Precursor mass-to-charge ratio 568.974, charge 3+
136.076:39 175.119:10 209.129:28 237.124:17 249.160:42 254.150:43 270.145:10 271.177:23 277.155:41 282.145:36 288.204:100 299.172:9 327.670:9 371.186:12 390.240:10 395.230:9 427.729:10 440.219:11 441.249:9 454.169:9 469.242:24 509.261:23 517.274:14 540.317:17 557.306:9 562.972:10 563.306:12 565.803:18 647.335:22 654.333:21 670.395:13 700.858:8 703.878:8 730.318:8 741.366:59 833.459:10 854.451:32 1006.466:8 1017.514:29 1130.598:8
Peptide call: (cam)-QLIYLYLSHNDIR, doubtful, 35% or other, leaning, 65%
Matched peaks:
136.076 → Imm-Y
175.119 → y1
249.160 → internal-IY-CO
271.177 → a2
277.155 → internal-IY
282.145 → b2-NH3
288.204 → y2
299.172 → b2
327.670 → y5++
371.186 → y6++
390.240 → internal-LIY
395.230 → b3-NH3
427.729 → y7++
440.219 → internal-YLY
454.169 → internal-SHND
509.261 → y8++
517.274 → y4
557.306 → b4-H2O
562.972 → prec-H2O+++
563.306 → prec-H2O+++ isotope
565.803 → y9++
647.335 → y10++
654.333 → y5
670.395 → b5-H2O
703.878 → y11++
741.366 → y6
833.459 → b6-H2O
854.451 → y7
1017.514 → y8
1130.598 → y9

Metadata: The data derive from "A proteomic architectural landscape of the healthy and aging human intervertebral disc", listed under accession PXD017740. The sample was sourced from Homo sapiens. Sample details: material: intervertebral disc; extract: 4M guanidine hydrochloride extract, tryptic peptides; fraction: high pH reversed-phase fraction 2. The digesting enzyme was trypsin. The fragmentation method was HCD, and the measurements were made on Orbitrap Fusion Lumos.